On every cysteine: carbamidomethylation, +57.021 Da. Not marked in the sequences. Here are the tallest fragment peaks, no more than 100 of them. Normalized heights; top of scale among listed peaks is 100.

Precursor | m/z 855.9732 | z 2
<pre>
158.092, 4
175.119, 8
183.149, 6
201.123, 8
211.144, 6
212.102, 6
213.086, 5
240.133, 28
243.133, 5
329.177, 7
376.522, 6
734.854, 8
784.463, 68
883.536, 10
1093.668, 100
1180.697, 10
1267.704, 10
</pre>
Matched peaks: y(10) 1093.67, y(7) 784.46, b(3)-H2O 240.13, y(11) 1180.70, y(8) 883.54, y(1) 175.12, internal TV 201.12, b(4) 329.18, internal PI-CO 183.15, internal PI 211.14, y(1)-NH3 158.09
Likeliest peptide: GTVADSSPIVPISAQLR, fairly high
Formula: C74H127N21O25
Theoretical neutral mass: 1709.9312 Da
Error: +0.4 ppm
Intensity explained: 86%
Observed mass: 1709.932 Da

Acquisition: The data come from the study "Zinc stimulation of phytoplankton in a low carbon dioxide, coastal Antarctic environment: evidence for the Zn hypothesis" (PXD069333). Recorded for this sample: organism: marine phytoplankton community (marine metagenome); material: seawater particulate biomass on GFF filter; setting: coastal Antarctic surface ocean, shipboard incubation. The proteins were cleaved with trypsin. The spectra were recorded on Orbitrap Fusion.